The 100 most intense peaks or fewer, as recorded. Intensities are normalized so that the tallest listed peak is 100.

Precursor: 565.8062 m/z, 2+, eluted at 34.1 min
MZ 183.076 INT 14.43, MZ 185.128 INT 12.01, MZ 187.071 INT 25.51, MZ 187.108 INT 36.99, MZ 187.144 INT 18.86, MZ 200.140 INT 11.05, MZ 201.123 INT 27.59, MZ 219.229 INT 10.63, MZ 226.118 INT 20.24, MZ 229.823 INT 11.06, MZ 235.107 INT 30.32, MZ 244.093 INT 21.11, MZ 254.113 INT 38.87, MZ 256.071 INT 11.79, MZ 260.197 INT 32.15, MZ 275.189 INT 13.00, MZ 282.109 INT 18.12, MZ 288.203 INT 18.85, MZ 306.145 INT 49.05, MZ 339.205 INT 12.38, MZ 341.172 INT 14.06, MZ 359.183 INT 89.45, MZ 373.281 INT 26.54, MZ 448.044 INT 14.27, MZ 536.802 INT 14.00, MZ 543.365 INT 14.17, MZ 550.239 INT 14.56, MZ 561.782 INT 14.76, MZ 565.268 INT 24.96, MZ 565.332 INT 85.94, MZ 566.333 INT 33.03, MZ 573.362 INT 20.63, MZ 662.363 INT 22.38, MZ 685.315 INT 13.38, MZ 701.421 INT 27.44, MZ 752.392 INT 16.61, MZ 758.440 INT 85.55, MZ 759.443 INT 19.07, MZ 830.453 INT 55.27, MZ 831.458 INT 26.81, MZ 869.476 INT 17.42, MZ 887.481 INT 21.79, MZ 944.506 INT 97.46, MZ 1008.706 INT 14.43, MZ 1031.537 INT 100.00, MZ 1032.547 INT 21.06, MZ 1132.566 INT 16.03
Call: VSGEGGAAELLK - very high, 99%
Chemical formula: C48H83N13O18; Mass error: -0.0 ppm; Explained intensity: 42%; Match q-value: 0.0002; Precursor neutral mass: 1129.598 Da
Ions assigned: 1031.537 is y11+, 944.506 is y10+, 758.440 is y8+, 187.108 is b2+, 260.197 is y2+, 701.421 is y7+, 373.281 is y3+, 187.071 is GE internal, 887.481 is y9+, 244.093 is GEG internal, 1032.547 is y11+ isotope, 573.362 is y5+, 226.118 is b3-H2O+, 759.443 is y8+ isotope, 869.476 is y9-H2O+

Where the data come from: The biological source of the sample is Chlorobaculum tepidum TLS. Sample details: material: extracellular sulfur globules; time: 20 hours post incubation. Enzyme used for proteolysis: trypsin. Tandem mass spectra were obtained by HCD.